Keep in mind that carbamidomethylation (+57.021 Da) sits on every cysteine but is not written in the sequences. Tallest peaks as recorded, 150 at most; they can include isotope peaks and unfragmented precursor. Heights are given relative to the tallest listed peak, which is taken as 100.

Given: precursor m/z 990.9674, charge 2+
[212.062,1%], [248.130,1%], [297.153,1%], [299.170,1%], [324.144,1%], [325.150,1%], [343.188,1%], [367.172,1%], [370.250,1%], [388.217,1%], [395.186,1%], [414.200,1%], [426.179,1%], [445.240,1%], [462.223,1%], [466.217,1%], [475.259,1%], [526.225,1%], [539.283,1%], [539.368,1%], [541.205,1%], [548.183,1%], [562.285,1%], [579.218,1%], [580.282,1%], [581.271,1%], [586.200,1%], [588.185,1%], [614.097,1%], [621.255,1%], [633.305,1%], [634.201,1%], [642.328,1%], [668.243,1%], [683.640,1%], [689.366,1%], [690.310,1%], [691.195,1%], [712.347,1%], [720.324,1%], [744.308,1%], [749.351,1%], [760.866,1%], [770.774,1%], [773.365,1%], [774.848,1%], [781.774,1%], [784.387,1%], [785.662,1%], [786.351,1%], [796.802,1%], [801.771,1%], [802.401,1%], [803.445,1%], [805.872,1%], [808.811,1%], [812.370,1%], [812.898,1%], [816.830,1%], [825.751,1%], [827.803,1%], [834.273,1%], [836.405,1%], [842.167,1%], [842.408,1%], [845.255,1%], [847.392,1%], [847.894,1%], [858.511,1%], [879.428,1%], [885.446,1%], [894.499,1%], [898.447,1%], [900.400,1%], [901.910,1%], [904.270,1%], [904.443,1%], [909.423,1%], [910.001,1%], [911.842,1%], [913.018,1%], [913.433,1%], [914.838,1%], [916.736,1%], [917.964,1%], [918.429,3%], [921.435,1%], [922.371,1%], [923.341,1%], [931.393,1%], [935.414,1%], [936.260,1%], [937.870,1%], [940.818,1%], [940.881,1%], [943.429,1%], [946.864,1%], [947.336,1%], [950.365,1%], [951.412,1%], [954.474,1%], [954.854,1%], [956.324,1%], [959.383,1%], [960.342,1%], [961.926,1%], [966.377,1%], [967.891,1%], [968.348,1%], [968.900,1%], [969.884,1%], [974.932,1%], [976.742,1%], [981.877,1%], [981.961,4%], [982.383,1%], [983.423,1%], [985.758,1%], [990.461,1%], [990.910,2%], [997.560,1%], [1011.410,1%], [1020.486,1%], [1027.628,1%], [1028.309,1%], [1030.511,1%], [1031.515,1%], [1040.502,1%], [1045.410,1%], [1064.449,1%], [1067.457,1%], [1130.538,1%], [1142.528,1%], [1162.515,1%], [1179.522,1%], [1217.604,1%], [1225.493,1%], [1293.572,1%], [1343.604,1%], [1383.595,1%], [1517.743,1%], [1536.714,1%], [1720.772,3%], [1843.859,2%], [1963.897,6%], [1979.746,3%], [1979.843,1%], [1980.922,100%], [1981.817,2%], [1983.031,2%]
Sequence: HWAANQGWDLNKDGQIQ (toss-up, 60%)
Precursor neutral mass: 1979.920 Da
Matched peaks:
| m/z | ion |
|---|---|
| 388.217 | y3 |
| 445.240 | y4 |
| 802.401 | y7 |
| 1030.511 | y9 |
| 1843.859 | y16 |
| 324.144 | b2 |
| 395.186 | b3 |
| 466.217 | b4 |
| 951.412 | b8 |
| 1179.522 | b10 |
| 1293.572 | b11 |
| 1536.714 | b13 |
| 784.387 | y7-H2O |
| 898.447 | y8-NH3 |
| 749.351 | y13-H2O^2 |
| 913.433 | y16-H2O^2 |
| 690.310 | b6-H2O |
| 1162.515 | b10-NH3 |
| 581.271 | b10-H2O^2 |
| 909.423 | b16-NH3^2 |
| 981.961 | precursor-H2O^2 |
| 1980.922 | precursor |
| 325.150 | b2 M+1 |
| 1031.515 | y9 M+1 |

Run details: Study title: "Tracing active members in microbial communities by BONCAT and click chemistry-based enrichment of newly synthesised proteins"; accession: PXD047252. Species in the dataset: Saccharomyces cerevisiae and Escherichia coli str. K-12 substr. W3110. Conditions of this sample: extract: newly synthesised protein eluate (amino acid-blocked streptavidin beads). Protein digestion was performed with trypsin. The mass spectrometer was Bruker Daltonics timsTOF series.